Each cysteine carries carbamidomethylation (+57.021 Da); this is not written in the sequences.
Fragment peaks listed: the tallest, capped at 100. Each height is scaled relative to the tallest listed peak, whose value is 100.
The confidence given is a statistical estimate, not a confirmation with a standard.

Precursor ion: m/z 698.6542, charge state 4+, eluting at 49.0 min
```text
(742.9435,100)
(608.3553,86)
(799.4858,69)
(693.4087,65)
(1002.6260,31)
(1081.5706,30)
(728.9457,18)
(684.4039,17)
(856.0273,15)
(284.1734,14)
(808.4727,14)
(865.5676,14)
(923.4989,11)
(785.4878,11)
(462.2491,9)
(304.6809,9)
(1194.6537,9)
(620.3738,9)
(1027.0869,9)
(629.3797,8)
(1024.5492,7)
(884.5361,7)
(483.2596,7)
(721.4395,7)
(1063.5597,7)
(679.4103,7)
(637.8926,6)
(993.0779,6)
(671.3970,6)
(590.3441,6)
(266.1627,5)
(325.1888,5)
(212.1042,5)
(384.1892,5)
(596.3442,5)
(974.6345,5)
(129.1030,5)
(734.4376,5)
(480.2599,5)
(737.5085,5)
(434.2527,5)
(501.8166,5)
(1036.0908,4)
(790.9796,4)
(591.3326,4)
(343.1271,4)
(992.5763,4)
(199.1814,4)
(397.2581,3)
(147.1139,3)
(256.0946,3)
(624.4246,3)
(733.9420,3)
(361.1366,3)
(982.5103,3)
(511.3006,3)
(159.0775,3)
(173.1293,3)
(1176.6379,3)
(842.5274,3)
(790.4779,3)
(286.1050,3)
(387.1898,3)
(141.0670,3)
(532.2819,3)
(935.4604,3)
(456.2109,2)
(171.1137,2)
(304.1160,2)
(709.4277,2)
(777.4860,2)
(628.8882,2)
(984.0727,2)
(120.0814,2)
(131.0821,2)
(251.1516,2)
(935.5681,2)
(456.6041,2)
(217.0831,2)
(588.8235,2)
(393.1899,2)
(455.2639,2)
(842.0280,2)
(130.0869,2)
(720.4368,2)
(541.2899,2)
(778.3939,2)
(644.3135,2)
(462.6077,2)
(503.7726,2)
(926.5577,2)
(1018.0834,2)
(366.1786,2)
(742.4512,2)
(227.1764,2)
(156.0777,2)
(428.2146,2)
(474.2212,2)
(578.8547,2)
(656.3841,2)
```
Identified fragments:
y1	147.1139
y2	284.1734
y3	397.2581
y4	511.3006
y5	608.3553
y5^2	304.6809
y6	721.4395
y7	808.4727
y8	923.4989
y8^2	462.2491
y9	1024.5492
y10	1081.5706
y10^2	541.2899
y11	1194.6537
b2	227.1764
b6	624.4246
b7	737.5085
b8	865.5676
b9	1002.6260
b9^2	501.8166
b11^2	578.8547
b12^2	629.3797
b13^2	693.4087
b13^3	462.6077
b14^2	742.9435
b15^2	799.4858
b16^2	856.0273
b17^2	884.5361
b19^2	992.5763
b20^2	1036.0908
y1-H2O	129.1030
y1-NH3	130.0869
y2-H2O	266.1627
y5-NH3	591.3326
y9-H2O^2	503.7726
y10-H2O	1063.5597
y10-H2O^2	532.2819
y11-H2O	1176.6379
y11-H2O^2	588.8235
b12-H2O^2	620.3738
b13-H2O^2	684.4039
b14-H2O^2	733.9420
b15-H2O^2	790.4779
b15-NH3^2	790.9796
b18-NH3^2	926.5577
b20-H2O^2	1027.0869
a2	199.1814
a9	974.6345
int. GT-CO	131.0821
int. GT-H2O	141.0670
int. GT	159.0775
int. GL	171.1137
int. PN	212.1042
int. TD	217.0831
int. LH	251.1516
int. TDS-H2O	286.1050
int. TDS	304.1160
int. IPN	325.1888
int. GTDS	361.1366
int. PGTQ	384.1892
int. IGTD	387.1898
int. HPGT	393.1899
int. PGTQV	483.2596
int. PGTQVL	596.3442
b14-H2O^2 M+1	734.4376
b19^2 M+1	993.0779
Proposed sequence: LLRGLAIQHPGTQVLIGTDSIPNLHK
Conf.: almost certain, 99%
Molecular formula: C125H211N37O35; Cleavages seen: 20 of 25; Order not shown by the fragments: R3-A6, P10-G11

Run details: The enzyme used for digestion was trypsin. Instrument and fragmentation method: Orbitrap Exploris 480, HCD.